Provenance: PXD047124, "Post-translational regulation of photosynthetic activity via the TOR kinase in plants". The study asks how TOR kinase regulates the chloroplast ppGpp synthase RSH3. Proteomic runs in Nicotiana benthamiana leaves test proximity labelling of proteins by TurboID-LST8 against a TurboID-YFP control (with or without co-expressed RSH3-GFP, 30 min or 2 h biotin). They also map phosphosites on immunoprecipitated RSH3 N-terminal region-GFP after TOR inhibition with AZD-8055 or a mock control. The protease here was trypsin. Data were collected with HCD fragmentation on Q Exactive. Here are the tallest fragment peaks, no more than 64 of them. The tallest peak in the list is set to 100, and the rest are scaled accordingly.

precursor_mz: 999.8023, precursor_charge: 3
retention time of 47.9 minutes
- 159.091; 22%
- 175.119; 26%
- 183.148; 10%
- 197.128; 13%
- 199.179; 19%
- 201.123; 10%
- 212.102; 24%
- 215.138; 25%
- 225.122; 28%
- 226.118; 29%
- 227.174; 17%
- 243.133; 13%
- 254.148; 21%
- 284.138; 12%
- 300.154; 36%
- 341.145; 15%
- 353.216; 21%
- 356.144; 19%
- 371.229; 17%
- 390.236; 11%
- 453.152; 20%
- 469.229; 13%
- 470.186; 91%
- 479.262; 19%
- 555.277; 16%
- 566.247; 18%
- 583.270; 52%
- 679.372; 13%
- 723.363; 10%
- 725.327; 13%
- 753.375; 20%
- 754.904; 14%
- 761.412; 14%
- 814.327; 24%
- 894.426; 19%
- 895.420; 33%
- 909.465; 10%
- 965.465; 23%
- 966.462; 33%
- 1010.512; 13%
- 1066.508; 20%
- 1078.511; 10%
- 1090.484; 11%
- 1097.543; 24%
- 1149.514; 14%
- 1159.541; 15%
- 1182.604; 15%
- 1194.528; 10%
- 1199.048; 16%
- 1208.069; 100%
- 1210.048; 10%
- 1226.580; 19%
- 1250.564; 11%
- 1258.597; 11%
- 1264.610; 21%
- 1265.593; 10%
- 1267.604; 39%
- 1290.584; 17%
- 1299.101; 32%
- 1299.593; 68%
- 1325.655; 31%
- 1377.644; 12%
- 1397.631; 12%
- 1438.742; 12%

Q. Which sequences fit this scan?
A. NPEEIPWGETGADYIVESTGVFTDKDK
Confidence: 99%
Not ruled out: nothing close

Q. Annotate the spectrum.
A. y3 +KDK at 390.236, y6 +FTD at 753.375, y8 +GV at 909.465, y9 +T at 1010.512, y10 +S at 1097.543, y11 +E at 1226.580, y12 +V at 1325.655, y13 +I at 1438.742, y20++ at 1066.508, y21++ +W at 1159.541, y22++ +P at 1208.069, y23++ +I at 1264.610, b2 +NP at 212.102, b3 +E at 341.145, b4 +E at 470.186, b5 +I at 583.270, b5-NH3 at 566.247, a5 at 555.277, internal PEE at 356.144, internal PEEI at 469.229, W immonium at 159.091

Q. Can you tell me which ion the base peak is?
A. That peak, m/z 1208.069, is y22++: the last 22 residues (PWGETGADYIVESTGVFTDKDK), charge 2+.